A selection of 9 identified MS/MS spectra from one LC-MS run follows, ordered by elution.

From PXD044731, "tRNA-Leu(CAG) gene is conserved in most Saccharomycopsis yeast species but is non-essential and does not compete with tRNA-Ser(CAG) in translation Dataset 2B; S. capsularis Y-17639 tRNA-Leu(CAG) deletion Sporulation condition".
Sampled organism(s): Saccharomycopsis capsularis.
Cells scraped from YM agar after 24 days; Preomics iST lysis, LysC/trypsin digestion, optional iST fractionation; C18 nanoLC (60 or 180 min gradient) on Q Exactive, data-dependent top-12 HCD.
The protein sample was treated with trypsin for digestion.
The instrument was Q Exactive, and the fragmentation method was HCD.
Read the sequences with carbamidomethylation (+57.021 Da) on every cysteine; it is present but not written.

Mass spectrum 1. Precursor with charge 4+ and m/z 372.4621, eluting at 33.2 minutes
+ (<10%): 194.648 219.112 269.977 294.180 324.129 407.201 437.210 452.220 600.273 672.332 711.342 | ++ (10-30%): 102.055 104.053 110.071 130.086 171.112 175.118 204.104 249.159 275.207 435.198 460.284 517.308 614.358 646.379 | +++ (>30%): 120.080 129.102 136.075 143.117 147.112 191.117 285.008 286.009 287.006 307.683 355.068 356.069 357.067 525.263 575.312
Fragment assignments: {"147.112": "y1", "275.207": "y2", "194.648": "y3^2", "646.379": "y5", "452.220": "b4", "129.102": "y1-18", "130.086": "y1-17", "435.198": "b4-17", "711.342": "b6-17", "102.055": "immonium E", "110.071": "immonium H", "136.075": "immonium Y"}
Proposed sequence: KADHIYIEEIKK [very likely, 90%]
Precursor mass error: +0.1 ppm; Matched intensity: 24%

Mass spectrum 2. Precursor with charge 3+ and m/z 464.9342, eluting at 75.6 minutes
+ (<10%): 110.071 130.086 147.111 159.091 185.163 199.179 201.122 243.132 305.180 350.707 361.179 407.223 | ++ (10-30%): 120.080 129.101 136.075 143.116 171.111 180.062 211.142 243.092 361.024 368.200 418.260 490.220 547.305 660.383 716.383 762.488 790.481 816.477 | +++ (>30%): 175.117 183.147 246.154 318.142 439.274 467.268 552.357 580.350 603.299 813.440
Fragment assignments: {"175.117": "y1", "246.154": "y2", "361.179": "y3", "490.220": "y4", "603.299": "y5", "716.383": "y6", "813.440": "y7", "407.223": "y7^2", "368.200": "b3", "467.268": "b4", "580.350": "b5", "790.481": "b7", "439.274": "a4", "552.357": "a5", "762.488": "a7", "183.147": "internal IP-28", "211.142": "internal IP", "243.132": "internal IE"}
Proposed sequence: RPNVIPIIEDAR [near certain, 99%]
Precursor mass error: -5.5 ppm; Matched intensity: 67%

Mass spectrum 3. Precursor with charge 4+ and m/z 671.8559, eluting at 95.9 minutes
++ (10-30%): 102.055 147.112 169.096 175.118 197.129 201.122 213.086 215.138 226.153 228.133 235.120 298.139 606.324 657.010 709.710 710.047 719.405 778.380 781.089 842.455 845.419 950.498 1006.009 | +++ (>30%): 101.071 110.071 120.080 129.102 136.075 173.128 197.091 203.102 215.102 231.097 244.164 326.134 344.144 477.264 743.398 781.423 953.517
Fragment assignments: {"147.112": "y1", "244.164": "y2", "606.324": "y5", "719.405": "y6", "953.517": "y8", "477.264": "y8^2", "842.455": "y14^2", "950.498": "y16^2", "709.710": "y18^3", "743.398": "y19^3", "781.089": "y20^3", "215.102": "b2", "344.144": "b3", "129.102": "y1-18", "226.153": "y2-18", "1006.009": "y17-17^2", "197.091": "b2-18", "326.134": "b3-18", "173.128": "internal TV-28", "197.129": "internal LT-18", "201.122": "internal TV", "203.102": "internal TE-28", "213.086": "internal TE-18", "215.138": "internal LT", "228.133": "internal VQ", "231.097": "internal TE", "235.120": "internal PH", "101.071": "immonium Q", "102.055": "immonium E", "110.071": "immonium H", "120.080": "immonium F", "710.047": "y18^3 iso1", "781.423": "y20^3 iso1"}
Proposed sequence: [Acetyl]-ATELTVQSEKAFQKQPHIFTNPK [near certain, 99%]
Precursor mass error: -0.9 ppm; Matched intensity: 87%

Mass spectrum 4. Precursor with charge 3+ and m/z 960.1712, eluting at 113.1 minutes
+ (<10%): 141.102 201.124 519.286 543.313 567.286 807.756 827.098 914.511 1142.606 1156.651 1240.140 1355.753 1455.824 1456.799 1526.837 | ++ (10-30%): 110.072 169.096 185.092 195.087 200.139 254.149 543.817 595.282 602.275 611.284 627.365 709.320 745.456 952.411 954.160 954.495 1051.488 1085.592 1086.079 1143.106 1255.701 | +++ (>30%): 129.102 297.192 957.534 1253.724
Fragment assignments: {"519.286": "y5", "745.456": "y7", "957.534": "y9", "543.313": "y10^2", "1156.651": "y11", "1253.724": "y12", "627.365": "y12^2", "1455.824": "y14", "1526.837": "y15", "914.511": "y18^2", "1085.592": "y21^2", "1142.606": "y22^2", "595.282": "b6", "709.320": "b7", "952.411": "b9", "1051.488": "b10", "254.149": "b3-18", "611.284": "b12-18^2", "567.286": "a6", "954.160": "p-18^3", "954.495": "p-17^3", "141.102": "internal PA-28", "169.096": "internal PA", "195.087": "internal GH", "200.139": "internal AK", "201.124": "internal VT", "297.192": "internal PAK", "110.072": "immonium H", "543.817": "y10^2 iso1", "1143.106": "y22^2 iso1"}
Proposed sequence: GTLEGHNGWVTSLATTPAKPDLLLSGSR [very likely, 90%]
Precursor mass error: -2.3 ppm; Matched intensity: 78%

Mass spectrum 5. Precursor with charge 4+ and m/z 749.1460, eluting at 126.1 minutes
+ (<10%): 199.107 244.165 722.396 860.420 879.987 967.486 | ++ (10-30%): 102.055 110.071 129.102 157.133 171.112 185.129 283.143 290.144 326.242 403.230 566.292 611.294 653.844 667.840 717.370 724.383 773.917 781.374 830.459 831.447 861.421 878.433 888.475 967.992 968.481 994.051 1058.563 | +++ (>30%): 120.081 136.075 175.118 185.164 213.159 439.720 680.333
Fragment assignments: {"175.118": "y1", "290.144": "y2", "403.230": "y3", "566.292": "y4", "680.333": "y5", "781.374": "y6", "878.433": "y7", "439.720": "y7^2", "667.840": "y11^2", "724.383": "y12^2", "213.159": "b2", "326.242": "b3", "717.370": "b12^2", "773.917": "b13^2", "830.459": "b14^2", "879.987": "b15^2", "994.051": "b17^2", "1058.563": "b18^2", "860.420": "y7-18", "185.164": "a2", "157.133": "internal LA-28", "171.112": "internal PT-28", "185.129": "internal LA", "199.107": "internal PT", "102.055": "immonium E", "110.071": "immonium H", "136.075": "immonium Y", "861.421": "y7-18 iso1"}
Proposed sequence: LVLAACTWQRPHIIVLDEPTNYLDR [near certain, 99%]
Precursor mass error: -1.5 ppm; Matched intensity: 75%

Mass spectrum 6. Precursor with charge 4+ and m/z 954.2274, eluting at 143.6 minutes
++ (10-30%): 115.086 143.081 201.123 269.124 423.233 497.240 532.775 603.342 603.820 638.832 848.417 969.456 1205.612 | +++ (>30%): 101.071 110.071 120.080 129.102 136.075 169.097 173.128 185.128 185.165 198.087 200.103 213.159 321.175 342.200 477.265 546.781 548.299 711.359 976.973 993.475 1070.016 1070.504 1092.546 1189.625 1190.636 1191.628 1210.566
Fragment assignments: {"321.175": "y3", "477.265": "y5", "548.299": "y6", "711.359": "y7", "848.417": "y8", "1210.566": "y11", "976.973": "y18^2", "1070.016": "y20^2", "423.233": "b4", "993.475": "b10", "497.240": "b10^2", "1092.546": "b11", "546.781": "b11^2", "1205.612": "b12", "638.832": "b13^2", "129.102": "y1-18", "169.097": "b2-18", "115.086": "internal AA-28", "143.081": "internal AA", "173.128": "internal SI-28", "185.128": "internal LA", "185.165": "internal VL-28", "200.103": "internal AQ", "201.123": "internal SI", "213.159": "internal VL", "101.071": "immonium Q", "110.071": "immonium H", "120.080": "immonium F", "136.075": "immonium Y"}
Proposed sequence: SVVHPGEMVGVLAAQSIGEPATQMTLNTFHYAGVSSK [very likely, 90%]
Precursor mass error: -1.6 ppm; Matched intensity: 76%

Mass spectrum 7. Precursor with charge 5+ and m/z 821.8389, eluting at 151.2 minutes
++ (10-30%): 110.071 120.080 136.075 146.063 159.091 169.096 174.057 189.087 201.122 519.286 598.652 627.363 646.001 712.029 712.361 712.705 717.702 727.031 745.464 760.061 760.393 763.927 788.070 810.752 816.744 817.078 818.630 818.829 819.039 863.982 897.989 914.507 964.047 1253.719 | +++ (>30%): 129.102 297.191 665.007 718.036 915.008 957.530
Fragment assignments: {"519.286": "y5", "957.530": "y9", "1253.719": "y12", "627.363": "y12^2", "763.927": "y15^2", "863.982": "y17^2", "914.507": "y18^2", "964.047": "y19^2", "174.057": "b1", "646.001": "b17^3", "665.007": "b18^3", "727.031": "b19^3", "760.061": "b20^3", "146.063": "a1", "169.096": "internal PA", "189.087": "internal TS", "201.122": "internal VT", "297.191": "internal PAK", "110.071": "immonium H", "159.091": "immonium W", "760.393": "b20^3 iso1", "915.008": "y18^2 iso1"}
Proposed sequence: [Acetyl]-MDTKEVLVLRGTLEGHNGWVTSLATTPAKPDLLLSGSR [very likely, 90%]
Precursor mass error: -2.3 ppm; Matched intensity: 58%

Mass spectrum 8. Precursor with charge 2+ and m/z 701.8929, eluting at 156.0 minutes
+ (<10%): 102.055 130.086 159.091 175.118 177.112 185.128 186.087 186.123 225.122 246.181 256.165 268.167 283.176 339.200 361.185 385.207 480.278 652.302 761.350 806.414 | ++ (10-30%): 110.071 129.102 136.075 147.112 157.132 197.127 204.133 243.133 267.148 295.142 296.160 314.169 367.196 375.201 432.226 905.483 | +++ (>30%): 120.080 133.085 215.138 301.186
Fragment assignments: {"147.112": "y1", "204.133": "y2", "301.186": "y3", "432.226": "y4", "806.414": "y7", "905.483": "y8", "243.133": "b2", "314.169": "b3", "385.207": "b4", "129.102": "y1-18", "130.086": "y1-17", "186.123": "y2-18", "283.176": "y3-18", "225.122": "b2-18", "296.160": "b3-18", "367.196": "b4-18", "480.278": "b5-18", "102.055": "a1", "215.138": "a2", "157.132": "internal LA-28", "185.128": "internal LA", "256.165": "internal LAA", "361.185": "internal VNF", "375.201": "internal NFL", "120.080": "immonium F"}
Proposed sequence: ELAALVNFLMPGK [near certain, 99%]
Precursor mass error: +1.6 ppm; Matched intensity: 75%

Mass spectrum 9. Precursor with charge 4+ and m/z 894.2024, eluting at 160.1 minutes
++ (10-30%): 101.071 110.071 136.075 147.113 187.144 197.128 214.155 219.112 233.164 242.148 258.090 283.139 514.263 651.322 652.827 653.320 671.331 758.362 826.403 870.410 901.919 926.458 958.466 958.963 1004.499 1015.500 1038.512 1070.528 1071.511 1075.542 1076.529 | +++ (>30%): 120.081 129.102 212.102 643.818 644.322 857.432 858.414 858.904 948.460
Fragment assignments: {"147.113": "y1", "514.263": "y4", "651.322": "y5", "948.460": "y8", "858.414": "y14^2", "901.919": "y15^2", "958.466": "y16^2", "671.331": "b7", "758.362": "b8", "857.432": "b9", "1004.499": "b10", "1075.542": "b11", "129.102": "y1-18", "826.403": "y14-64^2", "926.458": "y16-64^2", "653.320": "b7-18", "214.155": "internal QI-28", "219.112": "internal FA", "242.148": "internal QI", "258.090": "internal PC", "101.071": "immonium Q", "110.071": "immonium H", "120.081": "immonium F", "136.075": "immonium Y", "958.963": "y16^2 iso1"}
Proposed sequence: KGGEGELSVFAKQITLLSPCLHM[Oxidation]LPAEHYGFK [very likely, 90%]
Precursor mass error: -9.9 ppm; Matched intensity: 68%